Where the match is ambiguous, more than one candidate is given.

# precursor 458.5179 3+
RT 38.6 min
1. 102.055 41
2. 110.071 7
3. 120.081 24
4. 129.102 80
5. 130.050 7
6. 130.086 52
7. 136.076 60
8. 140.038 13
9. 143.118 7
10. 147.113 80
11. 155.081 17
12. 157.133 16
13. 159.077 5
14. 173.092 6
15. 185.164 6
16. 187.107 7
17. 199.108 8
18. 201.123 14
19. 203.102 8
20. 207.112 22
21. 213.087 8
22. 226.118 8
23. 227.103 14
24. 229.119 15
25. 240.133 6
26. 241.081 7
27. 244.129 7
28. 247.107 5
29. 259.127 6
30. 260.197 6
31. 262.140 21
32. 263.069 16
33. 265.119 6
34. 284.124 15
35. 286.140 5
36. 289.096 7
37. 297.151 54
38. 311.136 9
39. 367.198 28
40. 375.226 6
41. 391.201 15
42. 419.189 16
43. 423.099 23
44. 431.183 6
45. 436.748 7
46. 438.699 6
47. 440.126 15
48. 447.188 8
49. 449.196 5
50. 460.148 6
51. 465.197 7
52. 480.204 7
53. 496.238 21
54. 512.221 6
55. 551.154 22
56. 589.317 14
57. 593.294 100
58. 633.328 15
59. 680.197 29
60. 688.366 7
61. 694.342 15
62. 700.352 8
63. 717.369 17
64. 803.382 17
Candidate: M[Oxidation]DC[Carbamidomethyl]QETPEGYK
ID confidence: 99%
Modified residues: oxidation on M1 and carbamidomethylation on C3
Calculated monoisotopic mass: 1372.5275 Da
Intensity explained: 60%
Cleavages seen: 8 of 10
Species: Homo sapiens
Peak annotations:
m/z 102.055: Imm-E
m/z 129.102: y_1-H2O+
m/z 130.086: y_1-NH3+
m/z 136.076: Imm-Y
m/z 147.113: y_1+
m/z 199.108: int(TP)
m/z 227.103: int(PE)
m/z 263.069: b_2+
m/z 284.124: int(PEG)
m/z 289.096: int(C[Carbamidomethyl]Q)
m/z 297.151: y_5++
m/z 367.198: y_3+
m/z 423.099: b_3+
m/z 447.188: int(PEGY)
m/z 496.238: y_4+
m/z 551.154: b_4+
m/z 593.294: y_5+
m/z 680.197: b_5+
m/z 694.342: y_6+

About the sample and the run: The material is from Homo sapiens. Sample conditions: material: colorectal tissue, microdissected cells (FFPE); clinical group: adenoma. The protease here was trypsin. Precursors were fragmented using HCD.